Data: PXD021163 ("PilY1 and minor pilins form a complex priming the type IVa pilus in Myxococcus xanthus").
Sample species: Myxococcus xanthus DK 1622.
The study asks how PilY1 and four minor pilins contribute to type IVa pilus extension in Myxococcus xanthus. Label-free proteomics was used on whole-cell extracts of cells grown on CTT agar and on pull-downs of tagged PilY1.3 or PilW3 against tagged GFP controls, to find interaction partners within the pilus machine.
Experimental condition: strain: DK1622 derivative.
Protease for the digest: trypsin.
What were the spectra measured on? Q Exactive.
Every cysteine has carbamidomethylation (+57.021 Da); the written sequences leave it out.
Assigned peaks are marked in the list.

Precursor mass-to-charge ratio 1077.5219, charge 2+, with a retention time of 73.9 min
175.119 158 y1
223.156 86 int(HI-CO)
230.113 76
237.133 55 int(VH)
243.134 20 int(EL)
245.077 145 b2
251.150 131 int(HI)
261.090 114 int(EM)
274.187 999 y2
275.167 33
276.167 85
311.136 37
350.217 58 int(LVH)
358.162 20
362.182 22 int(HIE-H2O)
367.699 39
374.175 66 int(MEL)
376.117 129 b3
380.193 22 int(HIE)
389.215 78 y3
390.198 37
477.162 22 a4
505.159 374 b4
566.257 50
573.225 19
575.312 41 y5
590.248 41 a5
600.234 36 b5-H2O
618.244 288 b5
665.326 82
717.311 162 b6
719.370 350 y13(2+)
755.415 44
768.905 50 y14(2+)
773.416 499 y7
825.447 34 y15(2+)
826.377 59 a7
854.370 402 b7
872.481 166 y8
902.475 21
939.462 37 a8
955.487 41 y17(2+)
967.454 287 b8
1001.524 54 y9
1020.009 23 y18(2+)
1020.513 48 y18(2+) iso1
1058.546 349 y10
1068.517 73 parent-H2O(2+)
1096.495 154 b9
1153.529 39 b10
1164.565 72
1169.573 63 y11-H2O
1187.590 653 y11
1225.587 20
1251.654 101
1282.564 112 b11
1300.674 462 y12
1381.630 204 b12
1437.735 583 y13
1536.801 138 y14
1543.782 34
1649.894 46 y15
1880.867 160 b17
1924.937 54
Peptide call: DEMELVHIEGEVPTSVDVR
Est. probability: 0.99
Modified residues: none
Elemental formula: C91H148N24O34S
Calculated mass: 2153.0310 Da
Intensity explained: 91%
Bonds covered: 16 of 18
Protein: Uncharacterized protein (MXAN_4211, Q1D4N7)